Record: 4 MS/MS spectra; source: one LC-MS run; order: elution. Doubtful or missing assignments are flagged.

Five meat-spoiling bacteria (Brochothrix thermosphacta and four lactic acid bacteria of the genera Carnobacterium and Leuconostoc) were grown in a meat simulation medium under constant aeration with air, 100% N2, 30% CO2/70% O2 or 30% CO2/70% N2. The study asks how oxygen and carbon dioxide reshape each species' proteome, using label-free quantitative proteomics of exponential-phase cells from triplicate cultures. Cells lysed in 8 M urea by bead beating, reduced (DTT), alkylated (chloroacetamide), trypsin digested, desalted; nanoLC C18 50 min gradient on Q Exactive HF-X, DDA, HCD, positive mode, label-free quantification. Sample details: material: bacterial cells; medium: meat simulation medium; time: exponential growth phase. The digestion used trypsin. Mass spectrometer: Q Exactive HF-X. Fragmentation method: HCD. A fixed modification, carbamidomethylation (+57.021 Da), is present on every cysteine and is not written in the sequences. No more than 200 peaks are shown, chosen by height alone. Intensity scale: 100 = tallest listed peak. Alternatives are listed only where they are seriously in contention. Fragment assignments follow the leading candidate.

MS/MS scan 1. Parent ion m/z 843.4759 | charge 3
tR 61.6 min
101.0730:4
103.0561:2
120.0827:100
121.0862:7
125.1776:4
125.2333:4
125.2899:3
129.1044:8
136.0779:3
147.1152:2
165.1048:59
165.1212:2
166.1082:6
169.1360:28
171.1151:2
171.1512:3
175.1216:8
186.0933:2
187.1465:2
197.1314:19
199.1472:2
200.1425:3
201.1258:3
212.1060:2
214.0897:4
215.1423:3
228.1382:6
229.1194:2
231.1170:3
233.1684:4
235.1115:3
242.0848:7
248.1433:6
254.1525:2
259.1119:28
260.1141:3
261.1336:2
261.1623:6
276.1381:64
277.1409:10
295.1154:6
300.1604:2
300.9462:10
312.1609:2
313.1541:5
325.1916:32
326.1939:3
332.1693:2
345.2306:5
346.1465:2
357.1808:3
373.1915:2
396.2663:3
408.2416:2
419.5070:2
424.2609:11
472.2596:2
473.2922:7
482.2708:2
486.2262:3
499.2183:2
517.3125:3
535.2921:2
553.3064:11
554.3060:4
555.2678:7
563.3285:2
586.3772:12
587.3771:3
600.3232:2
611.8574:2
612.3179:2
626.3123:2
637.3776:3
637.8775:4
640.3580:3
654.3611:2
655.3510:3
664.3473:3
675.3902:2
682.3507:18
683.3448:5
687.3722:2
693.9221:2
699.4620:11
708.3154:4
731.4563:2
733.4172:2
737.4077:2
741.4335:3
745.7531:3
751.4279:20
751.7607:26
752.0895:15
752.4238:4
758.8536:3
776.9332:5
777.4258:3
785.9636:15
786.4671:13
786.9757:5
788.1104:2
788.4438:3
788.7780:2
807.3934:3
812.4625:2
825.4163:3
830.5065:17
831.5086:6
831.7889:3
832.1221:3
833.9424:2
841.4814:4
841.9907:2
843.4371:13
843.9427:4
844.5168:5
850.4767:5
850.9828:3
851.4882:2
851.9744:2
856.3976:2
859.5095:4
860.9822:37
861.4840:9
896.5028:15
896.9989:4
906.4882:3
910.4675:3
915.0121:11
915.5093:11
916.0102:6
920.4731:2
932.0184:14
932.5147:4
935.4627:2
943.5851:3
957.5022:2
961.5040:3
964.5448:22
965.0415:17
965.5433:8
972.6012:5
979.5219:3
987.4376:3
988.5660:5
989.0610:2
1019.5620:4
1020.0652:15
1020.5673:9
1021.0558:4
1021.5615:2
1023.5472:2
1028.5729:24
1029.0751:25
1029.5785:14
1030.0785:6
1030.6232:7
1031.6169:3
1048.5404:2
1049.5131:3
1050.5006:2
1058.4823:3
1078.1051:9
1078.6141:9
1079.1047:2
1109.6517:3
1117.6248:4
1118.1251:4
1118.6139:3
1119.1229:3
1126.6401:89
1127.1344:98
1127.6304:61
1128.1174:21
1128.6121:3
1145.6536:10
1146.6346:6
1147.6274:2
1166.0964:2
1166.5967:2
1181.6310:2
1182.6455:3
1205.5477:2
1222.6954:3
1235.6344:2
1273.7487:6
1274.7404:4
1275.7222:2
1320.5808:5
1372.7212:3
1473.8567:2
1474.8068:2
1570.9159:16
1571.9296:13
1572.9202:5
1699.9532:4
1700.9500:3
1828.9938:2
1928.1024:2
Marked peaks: 175.1216 (y1 +R), 345.2306 (y3 +GL), 473.2922 (y4 +Q), 586.3772 (y5 +L), 699.4620 (y6 +I), 830.5065 (y7 +M), 943.5851 (y8 +I), 1030.6232 (y9 +S), 1145.6536 (y10 +D), 1273.7487 (y11 +K), 637.3776 (y11^2), 693.9221 (y12^2 +I), 1473.8567 (y13 +S), 1570.9159 (y14 +P), 785.9636 (y14^2), 1699.9532 (y15 +E), 850.4767 (y15^2), 1828.9938 (y16 +E), 915.0121 (y16^2), 1928.1024 (y17 +V), 964.5448 (y17^2), 1028.5729 (y18^2 +Q), 1078.1051 (y19^2 +V), 1126.6401 (y20^2 +P), 751.4279 (y20^3), 276.1381 (b2 +FQ), 373.1915 (b3 +P), 472.2596 (b4 +V), 600.3232 (b5 +Q), 841.4814 (y15-18^2), 906.4882 (y16-17^2), 1019.5620 (y18-18^2), 1020.0652 (y18-17^2), 1117.6248 (y20-18^2), 259.1119 (b2-17), 248.1433 (a2), 169.1360 (int. PV-28), 171.1151 (int. GL), 197.1314 (int. PV), 200.1425 (int. VQ-28), 201.1258 (int. SI), 228.1382 (int. VQ), 229.1194 (int. VE), 325.1916 (int. QPV), 332.1693 (int. SIM), 357.1808 (int. QVE), 424.2609 (int. PVQV), 486.2262 (int. QVEE), 553.3064 (int. PVQVE), 682.3507 (int. PVQVEE), 101.0730 (imm Q), 120.0827 (imm F), 121.0862 (imm F iso1), 260.1141 (b2-17 iso1), 277.1409 (b2 iso1), 326.1939 (int. QPV iso1), 554.3060 (int. PVQVE iso1), 587.3771 (y5 iso1), 637.8775 (y11^2 iso1), 751.7607 (y20^3 iso1), 752.0895 (y20^3 iso2), 752.4238 (y20^3 iso3), 786.4671 (y14^2 iso1), 786.9757 (y14^2 iso2), 831.5086 (y7 iso1), 841.9907 (y15-18^2 iso1), 850.9828 (y15^2 iso1), 851.4882 (y15^2 iso2), 915.5093 (y16^2 iso1), 916.0102 (y16^2 iso2), 965.0415 (y17^2 iso1), 965.5433 (y17^2 iso2), 1020.5673 (y18-17^2 iso1), 1029.0751 (y18^2 iso1), 1029.5785 (y18^2 iso2), 1030.0785 (y18^2 iso3), 1078.6141 (y19^2 iso1), 1118.1251 (y20-18^2 iso1), 1127.1344 (y20^2 iso1), 1127.6304 (y20^2 iso2), 1571.9296 (y14 iso1), 1572.9202 (y14 iso2), 1700.9500 (y15 iso1)
Suggested sequence: FQPVQVEEPSIKDSIMILQGLR with an M+1 precursor
P(correct): 99%
Mods: none; Matched intensity: 68%; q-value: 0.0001

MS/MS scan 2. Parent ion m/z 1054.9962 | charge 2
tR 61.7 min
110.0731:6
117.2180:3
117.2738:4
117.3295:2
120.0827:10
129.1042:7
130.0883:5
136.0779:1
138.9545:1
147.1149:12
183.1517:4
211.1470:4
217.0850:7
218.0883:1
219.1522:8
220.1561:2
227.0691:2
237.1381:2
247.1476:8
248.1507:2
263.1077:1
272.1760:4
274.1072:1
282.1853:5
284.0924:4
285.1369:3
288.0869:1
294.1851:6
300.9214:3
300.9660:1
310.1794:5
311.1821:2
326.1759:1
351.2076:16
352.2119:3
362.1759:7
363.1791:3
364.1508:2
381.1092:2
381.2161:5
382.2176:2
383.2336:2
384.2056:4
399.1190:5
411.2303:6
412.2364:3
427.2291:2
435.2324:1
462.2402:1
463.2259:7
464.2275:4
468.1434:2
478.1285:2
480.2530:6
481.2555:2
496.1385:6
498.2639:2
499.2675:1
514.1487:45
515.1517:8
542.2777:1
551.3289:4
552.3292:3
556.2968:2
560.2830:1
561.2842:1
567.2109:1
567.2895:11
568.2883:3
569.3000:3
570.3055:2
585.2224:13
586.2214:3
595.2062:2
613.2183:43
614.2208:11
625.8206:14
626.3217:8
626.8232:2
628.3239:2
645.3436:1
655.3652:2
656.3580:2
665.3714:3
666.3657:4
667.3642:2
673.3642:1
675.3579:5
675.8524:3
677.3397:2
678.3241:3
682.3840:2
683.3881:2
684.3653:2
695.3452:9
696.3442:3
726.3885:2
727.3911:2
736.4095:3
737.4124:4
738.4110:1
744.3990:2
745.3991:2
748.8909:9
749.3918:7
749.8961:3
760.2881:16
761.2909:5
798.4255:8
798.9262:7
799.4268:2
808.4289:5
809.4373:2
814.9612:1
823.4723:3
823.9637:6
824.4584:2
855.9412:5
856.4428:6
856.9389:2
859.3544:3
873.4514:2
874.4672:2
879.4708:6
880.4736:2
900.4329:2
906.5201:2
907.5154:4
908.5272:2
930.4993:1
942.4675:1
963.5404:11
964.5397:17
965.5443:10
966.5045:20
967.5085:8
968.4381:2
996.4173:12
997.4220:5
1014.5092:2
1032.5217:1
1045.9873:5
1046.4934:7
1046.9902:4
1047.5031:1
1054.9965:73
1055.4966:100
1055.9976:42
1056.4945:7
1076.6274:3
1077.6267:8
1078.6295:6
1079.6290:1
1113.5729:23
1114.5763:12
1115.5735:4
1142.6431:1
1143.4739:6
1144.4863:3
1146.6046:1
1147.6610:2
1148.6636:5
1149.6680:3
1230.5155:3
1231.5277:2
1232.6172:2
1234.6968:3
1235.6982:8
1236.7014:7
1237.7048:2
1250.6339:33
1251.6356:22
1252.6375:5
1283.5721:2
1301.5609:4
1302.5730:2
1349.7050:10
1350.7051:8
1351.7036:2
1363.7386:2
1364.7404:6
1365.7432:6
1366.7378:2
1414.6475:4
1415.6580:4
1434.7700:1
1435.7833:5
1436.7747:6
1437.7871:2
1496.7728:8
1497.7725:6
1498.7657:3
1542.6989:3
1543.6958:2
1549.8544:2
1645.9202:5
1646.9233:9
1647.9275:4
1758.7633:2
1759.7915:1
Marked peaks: 147.1149 (y1 +K), 294.1851 (y2 +F), 351.2076 (y3 +G), 480.2530 (y4 +E), 567.2895 (y5 +S), 695.3452 (y6 +Q), 808.4289 (y7 +I), 879.4708 (y8 +A), 966.5045 (y9 +S), 1113.5729 (y10 +F), 1250.6339 (y11 +H), 625.8206 (y11^2), 1349.7050 (y12 +V), 675.3579 (y12^2), 1496.7728 (y13 +F), 748.8909 (y13^2), 798.4255 (y14^2 +V), 855.9412 (y15^2 +D), 227.0691 (b2 +EN(-nh3)), 284.0924 (b3 +G), 399.1190 (b4 +D), 514.1487 (b5 +D), 613.2183 (b6 +V), 760.2881 (b7 +F), 859.3544 (b8 +V), 996.4173 (b9 +H), 1230.5155 (b11 +FS), 1301.5609 (b12 +A), 1414.6475 (b13 +I), 1542.6989 (b14 +Q), 129.1042 (y1-18), 130.0883 (y1-17), 462.2402 (y4-18), 463.2259 (y4-17), 677.3397 (y6-18), 678.3241 (y6-17), 1232.6172 (y11-18), 381.1092 (b4-18), 496.1385 (b5-18), 595.2062 (b6-18), 585.2224 (a6), 1045.9873 (precursor-18^2), 1054.9965 (precursor^2), 217.0850 (int. SE), 219.1522 (int. VF-28), 237.1381 (int. VH), 247.1476 (int. VF), 274.1072 (int. SEG), 285.1369 (int. HF), 288.0869 (int. GDD), 362.1759 (int. DVF), 384.2056 (int. FVH), 110.0731 (imm H), 120.0827 (imm F), 218.0883 (int. SE iso1), 220.1561 (int. VF-28 iso1), 248.1507 (int. VF iso1), 352.2119 (y3 iso1), 363.1791 (int. DVF iso1), 464.2275 (y4-17 iso1), 481.2555 (y4 iso1), 515.1517 (b5 iso1), 568.2883 (y5 iso1), 586.2214 (a6 iso1), 614.2208 (b6 iso1), 626.3217 (y11^2 iso1), 626.8232 (y11^2 iso2), 696.3442 (y6 iso1), 749.3918 (y13^2 iso1), 749.8961 (y13^2 iso2), 761.2909 (b7 iso1), 798.9262 (y14^2 iso1), 799.4268 (y14^2 iso2), 809.4373 (y7 iso1), 856.4428 (y15^2 iso1), 856.9389 (y15^2 iso2), 880.4736 (y8 iso1), 967.5085 (y9 iso1), 997.4220 (b9 iso1), 1046.4934 (precursor-18^2 iso1), 1046.9902 (precursor-18^2 iso2), 1055.4966 (precursor^2 iso1), 1055.9976 (precursor^2 iso2), 1056.4945 (precursor^2 iso3), 1114.5763 (y10 iso1), 1115.5735 (y10 iso2), 1231.5277 (b11 iso1), 1251.6356 (y11 iso1), 1252.6375 (y11 iso2), 1302.5730 (b12 iso1), 1350.7051 (y12 iso1), 1351.7036 (y12 iso2), 1415.6580 (b13 iso1), 1497.7725 (y13 iso1), 1498.7657 (y13 iso2), 1543.6958 (b14 iso1)
Suggested sequence: EN(-nh3)GDDVFVHFSAIQSEGFK
P(correct): 70%

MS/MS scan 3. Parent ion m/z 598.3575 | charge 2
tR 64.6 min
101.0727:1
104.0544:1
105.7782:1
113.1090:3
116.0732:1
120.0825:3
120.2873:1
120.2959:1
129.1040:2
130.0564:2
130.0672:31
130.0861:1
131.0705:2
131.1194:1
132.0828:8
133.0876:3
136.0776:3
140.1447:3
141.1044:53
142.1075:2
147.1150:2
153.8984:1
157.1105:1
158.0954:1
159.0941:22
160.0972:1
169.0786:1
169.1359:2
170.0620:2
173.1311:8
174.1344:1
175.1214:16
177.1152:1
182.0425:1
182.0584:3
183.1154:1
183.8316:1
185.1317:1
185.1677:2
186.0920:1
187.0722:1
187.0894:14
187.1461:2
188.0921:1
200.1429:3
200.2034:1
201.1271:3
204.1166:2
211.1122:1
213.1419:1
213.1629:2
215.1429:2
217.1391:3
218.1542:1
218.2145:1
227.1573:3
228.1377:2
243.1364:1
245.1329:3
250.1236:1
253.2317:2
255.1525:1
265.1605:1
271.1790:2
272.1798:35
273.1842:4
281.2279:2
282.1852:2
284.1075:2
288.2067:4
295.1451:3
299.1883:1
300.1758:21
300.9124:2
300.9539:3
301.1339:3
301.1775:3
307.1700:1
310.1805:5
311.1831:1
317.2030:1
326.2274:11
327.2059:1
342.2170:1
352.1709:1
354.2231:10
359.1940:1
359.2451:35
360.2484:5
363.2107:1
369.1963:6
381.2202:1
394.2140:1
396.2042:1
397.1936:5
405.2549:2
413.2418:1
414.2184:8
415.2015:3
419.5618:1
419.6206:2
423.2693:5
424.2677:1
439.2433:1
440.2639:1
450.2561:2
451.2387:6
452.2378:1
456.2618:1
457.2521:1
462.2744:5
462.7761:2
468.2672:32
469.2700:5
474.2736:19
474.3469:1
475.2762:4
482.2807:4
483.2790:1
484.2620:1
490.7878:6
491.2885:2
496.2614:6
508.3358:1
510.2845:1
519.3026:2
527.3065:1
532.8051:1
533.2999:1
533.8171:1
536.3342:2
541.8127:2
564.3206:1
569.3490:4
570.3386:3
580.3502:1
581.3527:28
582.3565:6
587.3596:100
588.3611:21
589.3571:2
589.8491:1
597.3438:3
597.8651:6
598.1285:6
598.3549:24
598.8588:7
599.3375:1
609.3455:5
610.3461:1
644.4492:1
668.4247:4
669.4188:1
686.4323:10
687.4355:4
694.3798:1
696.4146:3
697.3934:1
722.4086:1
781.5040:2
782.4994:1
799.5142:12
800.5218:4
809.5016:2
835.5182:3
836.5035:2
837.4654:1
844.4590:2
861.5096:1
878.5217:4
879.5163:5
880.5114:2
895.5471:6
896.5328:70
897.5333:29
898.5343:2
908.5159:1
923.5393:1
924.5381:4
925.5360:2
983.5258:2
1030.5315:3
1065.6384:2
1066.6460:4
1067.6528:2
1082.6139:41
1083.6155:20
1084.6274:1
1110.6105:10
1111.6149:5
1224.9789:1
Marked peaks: 175.1214 (y1 +R), 288.2067 (y2 +L), 359.2451 (y3 +A), 474.2736 (y4 +D), 587.3596 (y5 +L), 686.4323 (y6 +V), 799.5142 (y7 +L), 896.5328 (y8 +N(-nh3)), 1082.6139 (y9 +W), 541.8127 (y9^2), 300.1758 (b2 +LW), 397.1936 (b3 +N(-nh3)), 609.3455 (b5 +LV), 837.4654 (b7 +LD), 157.1105 (y1-18), 158.0954 (y1-17), 271.1790 (y2-17), 342.2170 (y3-17), 456.2618 (y4-18), 457.2521 (y4-17), 569.3490 (y5-18), 570.3386 (y5-17), 668.4247 (y6-18), 781.5040 (y7-18), 878.5217 (y8-18), 532.8051 (y9-18^2), 533.2999 (y9-17^2), 272.1798 (a2), 369.1963 (a3), 581.3527 (a5), 598.3549 (precursor^2), 183.1154 (int. N(-nh3)L-28), 185.1317 (int. AL), 185.1677 (int. LV-28), 187.0722 (int. DA), 211.1122 (int. N(-nh3)L), 213.1629 (int. LV), 284.1075 (int. WN(-nh3)), 310.1805 (int. N(-nh3)LV), 423.2693 (int. N(-nh3)LVL), 496.2614 (int. WN(-nh3)LV), 159.0941 (imm W), 160.0972 (imm W iso1), 273.1842 (a2 iso1), 311.1831 (int. N(-nh3)LV iso1), 360.2484 (y3 iso1), 475.2762 (y4 iso1), 582.3565 (a5 iso1), 588.3611 (y5 iso1), 598.8588 (precursor^2 iso1), 610.3461 (b5 iso1), 687.4355 (y6 iso1), 800.5218 (y7 iso1), 897.5333 (y8 iso1), 898.5343 (y8 iso2), 1083.6155 (y9 iso1), 1084.6274 (y9 iso2)
Suggested sequence: LWN(-nh3)LVLDALR
P(correct): 75%

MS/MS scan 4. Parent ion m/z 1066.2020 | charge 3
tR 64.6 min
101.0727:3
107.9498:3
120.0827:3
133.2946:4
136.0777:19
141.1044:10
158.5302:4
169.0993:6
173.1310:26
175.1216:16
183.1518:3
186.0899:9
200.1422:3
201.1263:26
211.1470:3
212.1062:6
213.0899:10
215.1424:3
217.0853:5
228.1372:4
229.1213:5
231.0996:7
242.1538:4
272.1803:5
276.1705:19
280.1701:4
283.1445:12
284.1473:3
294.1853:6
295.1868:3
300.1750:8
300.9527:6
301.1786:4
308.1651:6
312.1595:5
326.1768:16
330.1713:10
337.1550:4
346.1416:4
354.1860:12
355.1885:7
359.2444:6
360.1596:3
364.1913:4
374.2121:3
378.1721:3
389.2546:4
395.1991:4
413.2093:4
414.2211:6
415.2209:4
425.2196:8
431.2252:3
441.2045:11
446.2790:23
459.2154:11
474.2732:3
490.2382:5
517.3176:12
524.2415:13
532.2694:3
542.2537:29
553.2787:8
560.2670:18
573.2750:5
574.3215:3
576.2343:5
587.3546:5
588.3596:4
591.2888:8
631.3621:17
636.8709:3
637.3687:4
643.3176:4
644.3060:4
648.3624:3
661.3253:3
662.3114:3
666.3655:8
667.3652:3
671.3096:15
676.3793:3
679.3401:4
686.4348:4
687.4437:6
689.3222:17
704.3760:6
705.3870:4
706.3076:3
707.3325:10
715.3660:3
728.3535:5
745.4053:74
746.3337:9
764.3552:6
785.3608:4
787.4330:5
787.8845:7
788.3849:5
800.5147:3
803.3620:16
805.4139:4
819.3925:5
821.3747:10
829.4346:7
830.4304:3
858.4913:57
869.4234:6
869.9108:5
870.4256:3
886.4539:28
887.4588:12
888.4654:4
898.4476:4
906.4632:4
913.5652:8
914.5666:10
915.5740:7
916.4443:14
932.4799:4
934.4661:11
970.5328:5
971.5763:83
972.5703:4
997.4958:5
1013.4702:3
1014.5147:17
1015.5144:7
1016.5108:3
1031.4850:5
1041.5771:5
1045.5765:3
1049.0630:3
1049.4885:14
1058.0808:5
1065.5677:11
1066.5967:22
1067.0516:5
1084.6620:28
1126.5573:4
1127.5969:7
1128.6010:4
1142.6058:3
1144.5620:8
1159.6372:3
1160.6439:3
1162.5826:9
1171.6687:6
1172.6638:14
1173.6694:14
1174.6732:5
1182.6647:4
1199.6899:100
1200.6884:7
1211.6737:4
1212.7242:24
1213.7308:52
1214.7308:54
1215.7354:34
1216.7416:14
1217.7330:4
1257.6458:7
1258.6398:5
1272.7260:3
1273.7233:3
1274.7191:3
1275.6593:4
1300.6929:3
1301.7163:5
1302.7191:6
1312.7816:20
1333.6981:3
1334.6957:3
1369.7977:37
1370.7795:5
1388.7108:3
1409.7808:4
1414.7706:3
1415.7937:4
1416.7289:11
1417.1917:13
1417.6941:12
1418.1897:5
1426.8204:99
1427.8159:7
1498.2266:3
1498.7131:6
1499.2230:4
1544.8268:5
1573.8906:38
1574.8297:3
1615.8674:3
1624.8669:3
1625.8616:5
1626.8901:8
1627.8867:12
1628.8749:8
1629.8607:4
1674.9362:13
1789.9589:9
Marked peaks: 175.1216 (y1 +R), 425.2196 (y3 +SY), 553.2787 (y4 +Q), 666.3655 (y5 +L), 829.4346 (y6 +Y), 886.4539 (y7 +G), 1014.5147 (y8 +Q), 1127.5969 (y9 +L), 1498.2266 (y24^2), 201.1263 (b2 +TV), 364.1913 (b3 +Y), 869.4234 (y7-17), 997.4958 (y8-17), 173.1310 (a2), 101.0727 (imm Q), 136.0777 (imm Y), 667.3652 (y5 iso1), 830.4304 (y6 iso1), 870.4256 (y7-17 iso1), 887.4588 (y7 iso1), 888.4654 (y7 iso2), 1015.5144 (y8 iso1), 1016.5108 (y8 iso2), 1128.6010 (y9 iso1)
Suggested sequence: TVYPLYSLIAHEEYEEMLQGYLQSYR with an M+1 precursor
P(correct): 90%
Mods: none; Matched intensity: 12%; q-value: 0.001